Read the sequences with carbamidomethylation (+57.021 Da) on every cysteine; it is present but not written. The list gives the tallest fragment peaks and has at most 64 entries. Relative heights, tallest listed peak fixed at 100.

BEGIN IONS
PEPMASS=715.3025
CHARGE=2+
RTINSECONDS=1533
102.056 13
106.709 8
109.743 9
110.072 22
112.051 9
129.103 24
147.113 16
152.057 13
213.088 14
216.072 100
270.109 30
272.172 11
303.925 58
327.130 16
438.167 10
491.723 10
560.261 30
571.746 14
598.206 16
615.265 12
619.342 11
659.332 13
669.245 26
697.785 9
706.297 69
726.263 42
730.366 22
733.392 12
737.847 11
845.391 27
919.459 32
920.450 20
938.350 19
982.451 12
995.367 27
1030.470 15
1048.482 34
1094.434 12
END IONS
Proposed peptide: EASCHDAVAGCPR (0.99)
Modified residues: only the fixed ones
Chemical formula: C55H88N20O21S2
Error: +2.1 ppm
Intensity explained: 34%
Cleavages seen: 8 of 12
Neutral mass: 1428.590 Da
Annotation: precursor-H2O++ (706.30), b3-H2O (270.11), y5 (560.26), y8 (845.39), y7 (730.37), H immonium (110.07), y10++ (571.75), a1 (102.06), y6 (659.33), y9 (982.45), y11++ (615.27), y2 (272.17), y9++ (491.72)

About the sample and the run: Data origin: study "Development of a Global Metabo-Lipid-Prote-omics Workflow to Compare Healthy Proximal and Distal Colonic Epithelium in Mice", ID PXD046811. Taxon: Mus musculus. Recorded for this sample: genotype: wild type; health: healthy. Digestion was done with trypsin. Instrument and fragmentation method: Q Exactive HF-X, HCD.